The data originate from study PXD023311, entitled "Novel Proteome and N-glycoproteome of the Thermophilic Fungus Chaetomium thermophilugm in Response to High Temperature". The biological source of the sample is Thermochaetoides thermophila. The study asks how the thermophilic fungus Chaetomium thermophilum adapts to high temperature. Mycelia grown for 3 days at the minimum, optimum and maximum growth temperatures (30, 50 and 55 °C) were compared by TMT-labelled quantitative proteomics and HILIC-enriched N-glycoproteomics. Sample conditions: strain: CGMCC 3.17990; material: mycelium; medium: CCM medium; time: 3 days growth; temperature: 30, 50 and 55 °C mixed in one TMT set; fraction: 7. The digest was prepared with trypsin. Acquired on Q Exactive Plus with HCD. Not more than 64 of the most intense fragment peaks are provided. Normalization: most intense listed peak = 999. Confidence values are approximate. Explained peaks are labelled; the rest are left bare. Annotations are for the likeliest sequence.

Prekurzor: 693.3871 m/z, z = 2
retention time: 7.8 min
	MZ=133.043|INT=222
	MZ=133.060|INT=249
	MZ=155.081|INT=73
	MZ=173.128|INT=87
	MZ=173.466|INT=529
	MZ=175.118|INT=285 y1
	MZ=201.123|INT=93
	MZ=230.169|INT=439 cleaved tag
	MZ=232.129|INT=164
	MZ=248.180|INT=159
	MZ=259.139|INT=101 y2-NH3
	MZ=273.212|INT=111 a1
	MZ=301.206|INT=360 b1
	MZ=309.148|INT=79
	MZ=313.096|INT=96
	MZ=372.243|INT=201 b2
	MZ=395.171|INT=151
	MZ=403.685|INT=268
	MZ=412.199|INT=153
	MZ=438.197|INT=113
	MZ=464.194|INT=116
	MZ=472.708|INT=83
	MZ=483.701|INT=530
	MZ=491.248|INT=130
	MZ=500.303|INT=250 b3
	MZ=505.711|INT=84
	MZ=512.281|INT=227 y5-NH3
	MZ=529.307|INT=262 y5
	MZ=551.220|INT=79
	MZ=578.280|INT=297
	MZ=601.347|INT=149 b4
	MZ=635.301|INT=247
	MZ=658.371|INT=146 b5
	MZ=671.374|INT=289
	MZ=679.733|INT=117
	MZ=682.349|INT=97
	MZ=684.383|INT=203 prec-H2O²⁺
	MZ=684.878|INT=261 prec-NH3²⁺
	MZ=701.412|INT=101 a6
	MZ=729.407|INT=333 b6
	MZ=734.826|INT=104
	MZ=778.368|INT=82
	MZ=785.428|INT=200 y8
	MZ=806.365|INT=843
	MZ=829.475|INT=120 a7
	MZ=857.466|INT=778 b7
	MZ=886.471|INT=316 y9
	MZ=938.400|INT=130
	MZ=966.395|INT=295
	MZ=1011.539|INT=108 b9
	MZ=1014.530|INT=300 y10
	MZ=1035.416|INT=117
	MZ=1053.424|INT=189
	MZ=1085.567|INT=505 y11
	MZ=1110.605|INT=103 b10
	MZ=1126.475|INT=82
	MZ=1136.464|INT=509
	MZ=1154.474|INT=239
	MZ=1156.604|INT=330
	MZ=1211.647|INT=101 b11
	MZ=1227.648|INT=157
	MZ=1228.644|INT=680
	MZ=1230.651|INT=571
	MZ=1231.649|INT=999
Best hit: [TMT6plex]-AAQTGAQPGVTR
Est. probability: 99%
Could also be: none
PTMs: a TMT 6/10/11-plex tag on the N-terminus; Chemical formula: C55[13C]4H101N18[15N]O19; Calculated monoisotopic mass: 1384.7626 Da; Precursor mass error: -2.1 ppm; Protein match: Mitochondrial GTPase 1-like protein (CTHT_0013380, G0S1F2); Observed mass: 1384.760 Da; Order taken from the database: P8-G9